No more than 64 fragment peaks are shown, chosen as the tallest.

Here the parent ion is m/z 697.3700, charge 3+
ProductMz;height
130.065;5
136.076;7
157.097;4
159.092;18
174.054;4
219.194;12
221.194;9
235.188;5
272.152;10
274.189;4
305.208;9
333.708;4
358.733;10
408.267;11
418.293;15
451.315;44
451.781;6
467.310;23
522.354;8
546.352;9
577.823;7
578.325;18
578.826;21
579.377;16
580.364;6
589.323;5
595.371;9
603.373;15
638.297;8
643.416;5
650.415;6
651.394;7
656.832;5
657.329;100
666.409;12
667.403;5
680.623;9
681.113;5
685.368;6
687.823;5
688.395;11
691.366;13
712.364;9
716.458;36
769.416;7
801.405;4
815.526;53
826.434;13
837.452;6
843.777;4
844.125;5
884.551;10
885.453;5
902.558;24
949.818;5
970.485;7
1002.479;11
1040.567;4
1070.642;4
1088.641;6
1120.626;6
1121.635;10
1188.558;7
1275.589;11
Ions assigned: 451.315 (y(1)+ +K(+304.21)), 579.377 (y(2)+ +Q), 650.415 (y(3)+ +A), 801.405 (y(4)+ +C(+47.98)), 1002.479 (y(7)+ +GSG), 1188.558 (y(8)+ +W), 1275.589 (y(9)+ +S), 638.297 (y(9)++), 687.823 (y(10)++ +V), 418.293 (b(1)+ +(+304.21)-L), 546.352 (b(2)+ +Q), 603.373 (b(3)+ +G), 716.458 (b(4)+ +I), 815.526 (b(5)+ +V), 902.558 (b(6)+ +S), 1088.641 (b(7)+ +W), 884.551 (b(6)-H2O+), 691.366 (precursor-H2O+++), 159.092 (W immonium)
ID: (+304.21)-LQGIVSWGSGC(+47.98)AQK(+304.21) [90%]
Monoisotopic mass: 2089.1087 Da
Mass error: -9.8 ppm
Cleavages seen: 11 of 13
Protein match: Serine protease 1 (PRSS1, P00760)
Location: 210-223

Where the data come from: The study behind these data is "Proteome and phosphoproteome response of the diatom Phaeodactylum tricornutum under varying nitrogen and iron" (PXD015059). Sample organism: Phaeodactylum tricornutum. Conditions of this sample: material: cells. Digestion of the proteins employed trypsin. MS used: LTQ Orbitrap Velos.